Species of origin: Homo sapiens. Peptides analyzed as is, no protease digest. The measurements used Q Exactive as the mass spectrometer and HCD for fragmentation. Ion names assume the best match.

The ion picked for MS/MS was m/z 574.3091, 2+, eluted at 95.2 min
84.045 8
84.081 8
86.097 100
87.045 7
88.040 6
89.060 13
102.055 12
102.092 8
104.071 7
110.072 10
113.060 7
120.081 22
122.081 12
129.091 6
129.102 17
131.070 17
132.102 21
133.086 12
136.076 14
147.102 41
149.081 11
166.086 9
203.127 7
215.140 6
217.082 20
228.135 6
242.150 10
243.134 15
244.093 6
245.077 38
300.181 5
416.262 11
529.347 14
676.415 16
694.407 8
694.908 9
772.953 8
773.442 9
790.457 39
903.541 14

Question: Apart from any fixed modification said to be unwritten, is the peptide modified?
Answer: Negative.

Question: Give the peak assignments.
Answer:
- y1 +L, 132.102
- y3 +RQ, 416.262
- y4 +L, 529.347
- y5 +F, 676.415
- y6 +N, 790.457
- y7 +I, 903.541
- b2 +DE, 245.077
- y2-H2O, 242.150
- y2-NH3, 243.134
- a1, 88.040
- a2, 217.082
- internal-IN, 228.135
- imm(E-H2O), 84.045
- imm(L/I), 86.097
- imm(E), 102.055
- imm(F), 120.081

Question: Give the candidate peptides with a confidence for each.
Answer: DEINFLRQL (confidence 99%)

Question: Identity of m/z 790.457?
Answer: The ion y6 gives the peak at m/z 790.457; it corresponds to the last 6 residues (NFLRQL), charge 1+.

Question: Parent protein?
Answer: Keratin, type II cytoskeletal 8 (KRT8, P05787), residues 219 to 227.